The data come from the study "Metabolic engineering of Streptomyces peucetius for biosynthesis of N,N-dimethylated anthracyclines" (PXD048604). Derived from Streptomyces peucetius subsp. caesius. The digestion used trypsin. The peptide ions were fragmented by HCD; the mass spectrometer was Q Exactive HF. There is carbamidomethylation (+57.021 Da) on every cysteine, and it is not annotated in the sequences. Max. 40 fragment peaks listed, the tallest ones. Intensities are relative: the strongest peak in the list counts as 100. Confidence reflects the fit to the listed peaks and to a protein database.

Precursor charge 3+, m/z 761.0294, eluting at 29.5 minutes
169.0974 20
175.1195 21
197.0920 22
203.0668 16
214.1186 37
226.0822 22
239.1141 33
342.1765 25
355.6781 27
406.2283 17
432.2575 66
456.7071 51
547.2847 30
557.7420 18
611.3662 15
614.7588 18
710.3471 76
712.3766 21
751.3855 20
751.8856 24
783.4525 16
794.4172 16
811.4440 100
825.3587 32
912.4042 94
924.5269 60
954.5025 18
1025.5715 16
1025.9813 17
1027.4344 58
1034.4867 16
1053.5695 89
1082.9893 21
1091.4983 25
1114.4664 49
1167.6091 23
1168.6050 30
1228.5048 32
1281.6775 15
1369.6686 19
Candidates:
#1 VNQIRAEIENSDSDYDREK, 0.99
Modified residues: none; Chemical formula: C93H149N29O38; Calculated monoisotopic mass: 2280.0618 Da; Error: +2.0 ppm; Intensity explained: 83%; Bonds covered: 13 of 18; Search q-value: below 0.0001; Protein match: Chaperonin GroEL (groL, A0ABY6I7C9); Residues: 344-362; Observed mass: 2280.066 Da; Residues the ladder does not order: I4-R5, A6-E7, S13-D14, R17-K19
Identified fragments:
169.0974 20 unknown
175.1195 21 unknown
197.0920 22 b2-NH3
203.0668 16 internal-SD
214.1186 37 b2
226.0822 22 unknown
239.1141 33 unknown
342.1765 25 b3
355.6781 27 y5++
406.2283 17 b7++
432.2575 66 y3
456.7071 51 y7++
547.2847 30 y4
557.7420 18 y9++
611.3662 15 b5
614.7588 18 y10++
710.3471 76 y5
712.3766 21 unknown
751.3855 20 unknown
751.8856 24 unknown
783.4525 16 a7
794.4172 16 b7-NH3
811.4440 100 b7
825.3587 32 unknown
912.4042 94 y7
924.5269 60 b8
954.5025 18 unknown
1025.5715 16 a9
1025.9813 17 y17-NH3++
1027.4344 58 y8
1034.4867 16 y17++
1053.5695 89 b9
1082.9893 21 y18-NH3++
1091.4983 25 y18++
1114.4664 49 y9
1167.6091 23 b10
1168.6050 30 b10 M+1
1228.5048 32 y10
1281.6775 15 unknown
1369.6686 19 b12